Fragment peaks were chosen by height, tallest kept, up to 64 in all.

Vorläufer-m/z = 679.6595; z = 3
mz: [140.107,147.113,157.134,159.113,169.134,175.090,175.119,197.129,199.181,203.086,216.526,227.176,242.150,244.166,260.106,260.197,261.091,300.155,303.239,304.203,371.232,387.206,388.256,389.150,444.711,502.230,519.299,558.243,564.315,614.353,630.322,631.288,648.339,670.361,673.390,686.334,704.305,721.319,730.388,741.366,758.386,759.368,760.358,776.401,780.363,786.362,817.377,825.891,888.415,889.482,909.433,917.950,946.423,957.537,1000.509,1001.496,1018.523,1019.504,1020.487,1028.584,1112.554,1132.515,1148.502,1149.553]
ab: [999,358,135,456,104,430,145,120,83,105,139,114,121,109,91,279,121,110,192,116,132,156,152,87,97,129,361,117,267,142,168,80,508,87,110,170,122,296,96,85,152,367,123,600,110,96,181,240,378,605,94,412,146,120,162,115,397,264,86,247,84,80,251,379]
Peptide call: AMK(prop)DEEKMELQEMQLK, very low, 35% / AMK(prop)DEEKMEIQEMQLK, very low, 35% / AMKDEEK(prop)MELQEMQLK, very low, 20%
Precursor neutral mass: 2035.957 Da
Explained peaks under the best match:
147.11 → y1
175.09 → a2
203.09 → b2
242.15 → internal LQ
260.11 → internal MQ
260.20 → y2
261.09 → internal ME
300.16 → internal K(prop)D
371.23 → y3-NH3
387.21 → b3
388.26 → y3
389.15 → internal QEM
444.71 → b7^2+
502.23 → b4
519.30 → y4
558.24 → internal K(prop)DEE
630.32 → y5-H2O
648.34 → y5
758.39 → y6-H2O
759.37 → y6-NH3
776.40 → y6
817.38 → y13-NH3^2+
825.89 → y13^2+
888.42 → b7
889.48 → y7
909.43 → y14-NH3^2+
917.95 → y14^2+
1000.51 → y8-H2O
1001.50 → y8-NH3
1018.52 → y8
1148.50 → b9

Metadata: Species sampled: Homo sapiens. Conditions of this sample: strain: U2OS; material: cells (histone gel bands from total extract). Proteins were digested with trypsin. The spectra come from Q Exactive HF, and fragmentation was by HCD.